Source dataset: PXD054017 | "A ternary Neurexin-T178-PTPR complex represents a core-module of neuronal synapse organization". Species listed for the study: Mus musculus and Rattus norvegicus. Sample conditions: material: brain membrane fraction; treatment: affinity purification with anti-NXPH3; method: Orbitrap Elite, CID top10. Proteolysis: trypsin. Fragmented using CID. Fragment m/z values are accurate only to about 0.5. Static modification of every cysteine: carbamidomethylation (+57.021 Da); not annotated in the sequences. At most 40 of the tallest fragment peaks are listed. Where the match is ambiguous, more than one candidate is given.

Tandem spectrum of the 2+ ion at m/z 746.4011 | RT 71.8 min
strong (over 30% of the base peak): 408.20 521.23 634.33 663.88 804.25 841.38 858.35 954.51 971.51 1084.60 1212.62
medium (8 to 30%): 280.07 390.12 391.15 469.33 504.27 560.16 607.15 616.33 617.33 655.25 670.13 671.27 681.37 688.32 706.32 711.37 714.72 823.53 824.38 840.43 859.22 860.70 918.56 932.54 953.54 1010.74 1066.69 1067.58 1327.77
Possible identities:
1) LFNGQQGIIIQNF (prob. 99%)
Formula: C69H106N18O19; Calculated monoisotopic mass: 1490.7882 Da; Mass error: -0.3 ppm; Intensity explained: 80%; Observed mass: 1490.788 Da; Peptide ends: one end was not made by the enzyme; Residues the ladder does not order: L1-Q5, G7-I8, N12-F13
Peak labels:
858.35 → b8
971.51 → b9
634.33 → y5
1084.60 → b10
841.38 → b8-NH3
521.23 → y4
1212.62 → b11
954.51 → b9-NH3
804.25 → y7
408.20 → y3
840.43 → b8-H2O
688.32 → b6
671.27 → b6-NH3
932.54 → y8
617.33 → y5-NH3
1067.58 → b10-NH3
280.07 → y2
390.12 → y3-H2O
560.16 → b5
859.22 → b8 iso1
953.54 → b9-H2O
616.33 → y5-H2O
504.27 → y4-NH3